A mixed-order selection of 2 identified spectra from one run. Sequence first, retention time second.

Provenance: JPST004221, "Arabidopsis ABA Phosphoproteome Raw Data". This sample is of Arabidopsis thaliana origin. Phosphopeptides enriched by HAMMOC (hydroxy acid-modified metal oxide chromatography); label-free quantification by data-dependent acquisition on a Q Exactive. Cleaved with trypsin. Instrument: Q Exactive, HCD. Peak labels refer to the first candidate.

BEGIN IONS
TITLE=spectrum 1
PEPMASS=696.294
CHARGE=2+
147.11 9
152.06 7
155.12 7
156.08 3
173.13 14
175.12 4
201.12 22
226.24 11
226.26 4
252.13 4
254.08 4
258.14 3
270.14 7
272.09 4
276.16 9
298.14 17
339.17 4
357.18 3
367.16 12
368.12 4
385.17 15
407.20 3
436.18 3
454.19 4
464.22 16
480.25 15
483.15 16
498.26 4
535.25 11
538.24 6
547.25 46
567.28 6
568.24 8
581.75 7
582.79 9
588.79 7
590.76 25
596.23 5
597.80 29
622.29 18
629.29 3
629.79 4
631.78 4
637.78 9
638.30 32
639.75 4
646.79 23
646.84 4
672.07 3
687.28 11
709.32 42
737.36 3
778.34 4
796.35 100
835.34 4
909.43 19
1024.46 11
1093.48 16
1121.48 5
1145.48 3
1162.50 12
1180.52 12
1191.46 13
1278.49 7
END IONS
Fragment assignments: 147.11 is y1+ | 173.13 is a2+ | 201.12 is b2+ | 258.14 is y2-H2O+ | 270.14 is b3-H3PO4+ | 276.16 is y2+ | 368.12 is b3+ | 385.17 is b4-H3PO4+ | 407.20 is y3+ | 464.22 is y4+ | 483.15 is b4+ | 498.26 is b5-H3PO4+ | 535.25 is y5+ | 547.25 is y11-H3PO4++ | 568.24 is a5+ | 590.76 is y12-H3PO4++ | 596.23 is b5+ | 622.29 is y6+ | 639.75 is y12++ | 687.28 is parent-H2O++ | 709.32 is y7+ | 778.34 is y8-H2O+ | 796.35 is y8+ | 909.43 is y9+ | 1024.46 is y10+ | 1093.48 is y11-H3PO4+ | 1180.52 is y12-H3PO4+ | 1191.46 is y11+ | 1278.49 is y12+
Ranking: {"LSS[Phospho]DLSSSAGMEK": "99%"}
tR = 45.9 min

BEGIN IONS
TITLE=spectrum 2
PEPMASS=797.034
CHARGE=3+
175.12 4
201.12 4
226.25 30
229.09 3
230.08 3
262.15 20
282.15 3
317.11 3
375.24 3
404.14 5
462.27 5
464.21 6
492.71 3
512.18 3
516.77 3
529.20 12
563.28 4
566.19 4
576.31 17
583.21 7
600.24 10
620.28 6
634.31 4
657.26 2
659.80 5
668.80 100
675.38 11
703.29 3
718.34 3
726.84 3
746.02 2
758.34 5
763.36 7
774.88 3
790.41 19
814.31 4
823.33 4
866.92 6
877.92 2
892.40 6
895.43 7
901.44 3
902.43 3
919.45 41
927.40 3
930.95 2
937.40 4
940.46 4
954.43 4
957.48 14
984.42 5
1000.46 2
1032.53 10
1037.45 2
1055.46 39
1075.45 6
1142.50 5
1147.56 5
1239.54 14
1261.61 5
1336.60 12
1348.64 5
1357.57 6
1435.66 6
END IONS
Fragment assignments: 175.12 is y1+ | 201.12 is int SL | 229.09 is b2+ | 230.08 is int ND | 262.15 is y2+ | 317.11 is int SND | 375.24 is y3+ | 404.14 is int SSND | 462.27 is y4+ | 512.18 is b5-NH3+ | 516.77 is y9++ | 529.20 is b5+ | 576.31 is y5+ | 583.21 is b6-NH3+ | 600.24 is b6+ | 657.26 is b7+ | 675.38 is y6+ | 718.34 is y13++ | 774.88 is y14++ | 790.41 is y7+ | 823.33 is b9-H2O+ | 866.92 is y16++ | 895.43 is y17++ | 901.44 is y8-H2O+ | 902.43 is y8-NH3+ | 919.45 is y8+ | 930.95 is y18++ | 937.40 is b10-NH3+ | 954.43 is b10+ | 1032.53 is y9+ | 1147.56 is y10+ | 1261.61 is y11+ | 1348.64 is y12+ | 1357.57 is b14+ | 1435.66 is y13+
Ranking: {"NNDNAAGPSLSSNDIEDVNSLSR": "99%"}
tR = 75.5 min